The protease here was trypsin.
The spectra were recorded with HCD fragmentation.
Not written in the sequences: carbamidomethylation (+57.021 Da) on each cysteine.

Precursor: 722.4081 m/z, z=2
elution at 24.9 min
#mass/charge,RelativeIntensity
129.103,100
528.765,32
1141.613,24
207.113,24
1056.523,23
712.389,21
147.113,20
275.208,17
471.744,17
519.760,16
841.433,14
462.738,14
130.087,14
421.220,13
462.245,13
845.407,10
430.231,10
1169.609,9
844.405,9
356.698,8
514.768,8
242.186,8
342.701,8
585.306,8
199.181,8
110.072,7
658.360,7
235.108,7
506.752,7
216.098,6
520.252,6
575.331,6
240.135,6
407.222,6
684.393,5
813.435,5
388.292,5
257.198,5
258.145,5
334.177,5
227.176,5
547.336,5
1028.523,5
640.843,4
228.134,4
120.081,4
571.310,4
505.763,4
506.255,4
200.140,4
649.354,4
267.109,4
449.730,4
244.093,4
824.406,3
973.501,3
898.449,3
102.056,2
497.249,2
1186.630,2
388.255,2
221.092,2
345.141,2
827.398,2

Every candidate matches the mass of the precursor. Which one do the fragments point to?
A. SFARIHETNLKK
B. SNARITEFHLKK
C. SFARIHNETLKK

Option A: SFARIHETNLKK.

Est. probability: 0.99
Fragment assignments:
- 147.113: y1
- 275.208: y2
- 388.292: y3
- 235.108: b2
- 462.245: b4
- 575.331: b5
- 712.389: b6
- 356.698: b6++
- 841.433: b7
- 421.220: b7++
- 471.744: b8++
- 1056.523: b9
- 528.765: b9++
- 1169.609: b10
- 585.306: b10++
- 649.354: b11++
- 129.103: y1-H2O
- 130.087: y1-NH3
- 257.198: y2-H2O
- 824.406: b7-NH3
- 462.738: b8-H2O++
- 519.760: b9-H2O++
- 520.252: b9-NH3++
- 640.843: b11-NH3++
- 207.113: a2
- 547.336: a5
- 684.393: a6
- 813.435: a7
- 1028.523: a9
- 1141.613: a10
- 200.140: int(NL-CO)
- 216.098: int(TN)
- 228.134: int(NL)
- 242.186: int(LK)
- 267.109: int(HE)
- 345.141: int(ETN)
- 102.056: Imm-E
- 110.072: Imm-H
- 120.081: Imm-F